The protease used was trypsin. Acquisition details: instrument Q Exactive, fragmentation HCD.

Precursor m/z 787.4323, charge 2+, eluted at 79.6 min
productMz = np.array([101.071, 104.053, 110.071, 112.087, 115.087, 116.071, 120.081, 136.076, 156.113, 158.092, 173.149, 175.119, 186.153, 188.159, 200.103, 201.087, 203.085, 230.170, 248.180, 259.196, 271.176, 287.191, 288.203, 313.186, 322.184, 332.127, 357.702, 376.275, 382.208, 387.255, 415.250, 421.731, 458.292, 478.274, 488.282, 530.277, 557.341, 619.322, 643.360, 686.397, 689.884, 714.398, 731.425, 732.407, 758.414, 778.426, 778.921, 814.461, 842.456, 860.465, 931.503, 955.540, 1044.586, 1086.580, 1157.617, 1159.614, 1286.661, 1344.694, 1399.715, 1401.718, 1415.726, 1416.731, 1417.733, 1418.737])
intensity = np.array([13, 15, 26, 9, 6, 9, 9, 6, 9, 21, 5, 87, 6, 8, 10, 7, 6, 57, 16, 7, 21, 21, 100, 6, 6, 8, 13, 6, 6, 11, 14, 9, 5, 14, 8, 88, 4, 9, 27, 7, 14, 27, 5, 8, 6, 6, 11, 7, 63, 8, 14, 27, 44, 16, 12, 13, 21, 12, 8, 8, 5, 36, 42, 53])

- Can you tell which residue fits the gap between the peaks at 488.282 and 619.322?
  A residue mass of 131.040, that of methionine (M), matches the observed gap of 131.040.

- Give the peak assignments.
  101.071	immonium Q
104.053	immonium M
112.087	immonium R-NH3
158.092	y1-NH3
175.119	y1
200.103	internal-AQ
201.087	internal-AE
203.085	internal-MA
230.170	tag ion
259.196	a1
271.176	y2-NH3
287.191	b1
288.203	y2
313.186	internal-LAQ
332.127	internal-MAE
357.702	y6-H2O++
387.255	a2
415.250	b2
421.731	y7-H2O++
488.282	y4
530.277	b3
619.322	y5
643.360	b4
714.398	b5
732.407	y6
778.426	prec-H2O++
778.921	prec-NH3++
814.461	a6
842.456	b6
860.465	y7
931.503	y8
955.540	b7
1044.586	y9
1086.580	b8
1157.617	b9
1159.614	y10
1286.661	b10

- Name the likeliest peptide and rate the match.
  [+229.1629]-GQDLAQIMAEIR [0.99]